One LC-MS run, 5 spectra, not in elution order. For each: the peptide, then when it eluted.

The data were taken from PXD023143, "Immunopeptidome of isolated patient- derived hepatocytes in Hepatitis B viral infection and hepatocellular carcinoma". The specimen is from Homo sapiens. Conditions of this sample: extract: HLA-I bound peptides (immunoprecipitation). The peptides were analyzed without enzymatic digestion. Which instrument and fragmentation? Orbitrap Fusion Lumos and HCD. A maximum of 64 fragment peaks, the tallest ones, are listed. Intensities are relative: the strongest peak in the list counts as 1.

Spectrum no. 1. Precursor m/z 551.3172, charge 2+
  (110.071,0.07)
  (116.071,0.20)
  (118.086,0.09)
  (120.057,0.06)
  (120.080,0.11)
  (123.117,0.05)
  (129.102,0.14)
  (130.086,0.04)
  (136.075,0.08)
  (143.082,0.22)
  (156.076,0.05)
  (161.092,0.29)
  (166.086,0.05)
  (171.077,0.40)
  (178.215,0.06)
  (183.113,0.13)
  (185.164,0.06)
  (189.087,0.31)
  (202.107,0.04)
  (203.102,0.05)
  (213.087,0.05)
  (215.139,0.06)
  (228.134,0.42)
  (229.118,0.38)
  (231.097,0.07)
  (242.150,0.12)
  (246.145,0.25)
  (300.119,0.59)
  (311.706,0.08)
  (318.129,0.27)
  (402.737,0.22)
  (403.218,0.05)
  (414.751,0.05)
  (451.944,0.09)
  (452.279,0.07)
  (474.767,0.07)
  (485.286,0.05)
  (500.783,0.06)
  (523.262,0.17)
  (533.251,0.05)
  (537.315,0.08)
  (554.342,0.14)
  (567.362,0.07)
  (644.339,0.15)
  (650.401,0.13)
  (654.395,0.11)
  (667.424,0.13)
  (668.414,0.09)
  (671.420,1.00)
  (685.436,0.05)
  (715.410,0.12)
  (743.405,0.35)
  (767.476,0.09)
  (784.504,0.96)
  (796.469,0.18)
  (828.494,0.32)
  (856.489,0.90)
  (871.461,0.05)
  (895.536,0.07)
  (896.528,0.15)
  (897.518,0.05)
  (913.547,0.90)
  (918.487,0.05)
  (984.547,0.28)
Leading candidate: STEIGRVIQV
How sure: 0.99
What each peak is: y1+ at 118.086, y2+ at 246.145, y6+ at 671.420, y7+ at 784.504, y8+ at 913.547, b2+ at 189.087, b3+ at 318.129, b6+ at 644.339, b7+ at 743.405, b8+ at 856.489, b9+ at 984.547, y2-H2O+ at 228.134, y2-NH3+ at 229.118, y6-NH3+ at 654.395, y7-NH3+ at 767.476, y8-H2O+ at 895.536, y8-NH3+ at 896.528, b2-H2O+ at 171.077, b3-H2O+ at 300.119, a2+ at 161.092, a7+ at 715.410, a8+ at 828.494, int(TE-CO) at 203.102, int(TE-H2O) at 213.087, int(TE) at 231.097, int(IQ) at 242.150
Recorded at 58.7 min

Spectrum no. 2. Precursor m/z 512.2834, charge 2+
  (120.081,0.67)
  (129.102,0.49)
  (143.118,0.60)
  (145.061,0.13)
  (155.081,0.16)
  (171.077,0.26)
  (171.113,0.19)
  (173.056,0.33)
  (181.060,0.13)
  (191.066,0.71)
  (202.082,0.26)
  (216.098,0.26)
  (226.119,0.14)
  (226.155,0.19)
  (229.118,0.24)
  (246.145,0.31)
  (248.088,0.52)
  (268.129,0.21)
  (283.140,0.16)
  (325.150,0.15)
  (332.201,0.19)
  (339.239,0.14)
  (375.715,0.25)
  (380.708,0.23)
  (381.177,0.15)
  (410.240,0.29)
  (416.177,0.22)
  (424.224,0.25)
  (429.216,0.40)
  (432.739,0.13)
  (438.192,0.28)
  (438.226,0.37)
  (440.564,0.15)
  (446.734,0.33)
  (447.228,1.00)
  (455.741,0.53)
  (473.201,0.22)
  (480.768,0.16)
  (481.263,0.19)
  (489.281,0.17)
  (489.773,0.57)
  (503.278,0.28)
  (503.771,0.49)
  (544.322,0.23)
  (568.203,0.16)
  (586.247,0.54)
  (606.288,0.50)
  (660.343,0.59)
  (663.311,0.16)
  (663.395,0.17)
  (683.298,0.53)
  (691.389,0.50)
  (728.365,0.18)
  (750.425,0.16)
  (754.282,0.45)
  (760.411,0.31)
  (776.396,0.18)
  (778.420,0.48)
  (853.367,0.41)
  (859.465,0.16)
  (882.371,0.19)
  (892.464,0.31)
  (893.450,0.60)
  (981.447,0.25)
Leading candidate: RTKSAFSNL
How sure: 0.95
What each peak is: y2+ at 246.145, b5+ at 544.322, b6+ at 691.389, b7+ at 778.420, b8+ at 892.464, b8++ at 446.734, y2-NH3+ at 229.118, b7-H2O+ at 760.411, b7-H2O++ at 380.708, b8-NH3++ at 438.226, a6+ at 663.395, a7+ at 750.425, precursor-H2O++ at 503.278, precursor-NH3++ at 503.771, imm. F at 120.081
Recorded at 38.6 min

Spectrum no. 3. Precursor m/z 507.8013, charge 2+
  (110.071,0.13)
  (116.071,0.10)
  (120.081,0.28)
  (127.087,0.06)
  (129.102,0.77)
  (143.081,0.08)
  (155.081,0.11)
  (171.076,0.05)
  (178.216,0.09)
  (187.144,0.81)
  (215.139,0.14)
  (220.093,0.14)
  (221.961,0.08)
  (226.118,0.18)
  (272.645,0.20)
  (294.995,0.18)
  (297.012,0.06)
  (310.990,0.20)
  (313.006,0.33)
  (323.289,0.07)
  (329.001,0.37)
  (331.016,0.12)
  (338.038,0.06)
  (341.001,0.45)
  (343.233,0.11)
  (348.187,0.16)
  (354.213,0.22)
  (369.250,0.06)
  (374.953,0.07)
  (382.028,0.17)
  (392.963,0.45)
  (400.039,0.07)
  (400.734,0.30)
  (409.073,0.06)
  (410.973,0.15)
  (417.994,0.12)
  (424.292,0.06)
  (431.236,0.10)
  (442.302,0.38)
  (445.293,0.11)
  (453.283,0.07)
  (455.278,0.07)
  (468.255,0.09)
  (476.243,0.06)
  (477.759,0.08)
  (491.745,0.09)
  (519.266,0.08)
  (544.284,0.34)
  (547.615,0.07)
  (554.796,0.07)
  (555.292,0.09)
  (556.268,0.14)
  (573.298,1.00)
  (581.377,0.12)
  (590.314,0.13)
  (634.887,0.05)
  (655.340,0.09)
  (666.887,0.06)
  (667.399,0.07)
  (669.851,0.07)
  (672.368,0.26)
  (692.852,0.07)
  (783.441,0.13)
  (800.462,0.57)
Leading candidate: TIKVPQKNS
How sure: 0.99
What each peak is: y2+ at 220.093, y3+ at 348.187, y4+ at 476.243, y5+ at 573.298, y6+ at 672.368, y7+ at 800.462, y7++ at 400.734, b2+ at 215.139, b3+ at 343.233, b4+ at 442.302, b8++ at 455.278, y5-H2O+ at 555.292, y5-NH3+ at 556.268, y6-NH3+ at 655.340, y7-NH3+ at 783.441, b4-H2O+ at 424.292, a2+ at 187.144, int(PQK) at 354.213, int(KVPQ) at 453.283, int(PQKN) at 468.255
Recorded at 36.3 min

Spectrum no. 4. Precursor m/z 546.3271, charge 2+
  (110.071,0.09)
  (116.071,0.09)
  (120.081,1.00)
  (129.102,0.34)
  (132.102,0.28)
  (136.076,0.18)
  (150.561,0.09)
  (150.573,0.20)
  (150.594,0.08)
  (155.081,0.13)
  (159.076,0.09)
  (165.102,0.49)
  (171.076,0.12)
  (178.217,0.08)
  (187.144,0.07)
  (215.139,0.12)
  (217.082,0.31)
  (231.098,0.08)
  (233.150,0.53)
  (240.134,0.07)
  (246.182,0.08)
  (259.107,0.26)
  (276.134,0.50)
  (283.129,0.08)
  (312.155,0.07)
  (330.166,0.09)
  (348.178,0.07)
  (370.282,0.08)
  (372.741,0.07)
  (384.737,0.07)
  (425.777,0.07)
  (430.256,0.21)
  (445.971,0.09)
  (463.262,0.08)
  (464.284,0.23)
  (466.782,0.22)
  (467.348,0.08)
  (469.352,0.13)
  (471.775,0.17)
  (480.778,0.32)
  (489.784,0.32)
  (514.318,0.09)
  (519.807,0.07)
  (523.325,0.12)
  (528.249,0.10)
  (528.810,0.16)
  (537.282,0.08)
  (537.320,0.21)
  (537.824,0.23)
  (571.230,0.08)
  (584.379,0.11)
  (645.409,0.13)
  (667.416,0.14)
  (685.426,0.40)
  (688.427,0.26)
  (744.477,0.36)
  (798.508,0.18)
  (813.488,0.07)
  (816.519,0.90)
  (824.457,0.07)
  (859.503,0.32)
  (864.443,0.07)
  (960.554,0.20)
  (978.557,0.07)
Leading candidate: FQKKLVDTI
How sure: 0.99
What each peak is: y1+ at 132.102, y2+ at 233.150, y3+ at 348.178, y6+ at 688.427, y7+ at 816.519, b2+ at 276.134, b5+ at 645.409, b6+ at 744.477, b6++ at 372.741, b7+ at 859.503, b7++ at 430.256, b8+ at 960.554, b8++ at 480.778, y2-H2O+ at 215.139, y3-H2O+ at 330.166, y7-H2O+ at 798.508, y8-NH3++ at 464.284, b2-NH3+ at 259.107, b4-H2O+ at 514.318, b8-H2O++ at 471.775, precursor-H2O++ at 537.320, int(DT) at 217.082, int(KKL) at 370.282, int(KKLV) at 469.352, imm. F at 120.081, precursor-H2O++ M+1 at 537.824
Recorded at 45.3 min

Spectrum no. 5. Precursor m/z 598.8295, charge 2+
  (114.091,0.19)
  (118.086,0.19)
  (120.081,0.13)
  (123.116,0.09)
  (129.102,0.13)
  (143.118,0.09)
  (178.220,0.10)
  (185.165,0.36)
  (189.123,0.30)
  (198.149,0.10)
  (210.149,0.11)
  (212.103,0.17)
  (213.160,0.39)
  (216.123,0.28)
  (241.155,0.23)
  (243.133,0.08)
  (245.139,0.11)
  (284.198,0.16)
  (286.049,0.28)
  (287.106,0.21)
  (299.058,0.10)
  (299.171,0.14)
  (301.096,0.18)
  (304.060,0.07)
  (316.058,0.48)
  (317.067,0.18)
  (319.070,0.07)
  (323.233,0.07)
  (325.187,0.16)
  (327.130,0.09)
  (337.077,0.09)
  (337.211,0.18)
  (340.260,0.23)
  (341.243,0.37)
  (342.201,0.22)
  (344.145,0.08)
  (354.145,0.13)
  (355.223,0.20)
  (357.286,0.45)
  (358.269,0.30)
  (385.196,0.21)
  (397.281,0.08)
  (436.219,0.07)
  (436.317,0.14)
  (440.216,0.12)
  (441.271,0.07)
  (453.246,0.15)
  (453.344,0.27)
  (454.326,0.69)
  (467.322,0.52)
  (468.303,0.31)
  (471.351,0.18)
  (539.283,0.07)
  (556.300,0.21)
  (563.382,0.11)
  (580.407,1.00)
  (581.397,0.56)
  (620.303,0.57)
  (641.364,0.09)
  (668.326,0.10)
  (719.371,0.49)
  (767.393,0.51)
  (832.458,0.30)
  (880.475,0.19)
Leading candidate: VLEVDPNIQAV
How sure: 0.99
What each peak is: y1+ at 118.086, y2+ at 189.123, y6+ at 641.364, b2+ at 213.160, b3+ at 342.201, b4+ at 441.271, b5+ at 556.300, b7+ at 767.393, b8+ at 880.475, y3-H2O+ at 299.171, a2+ at 185.165
Recorded at 70.8 min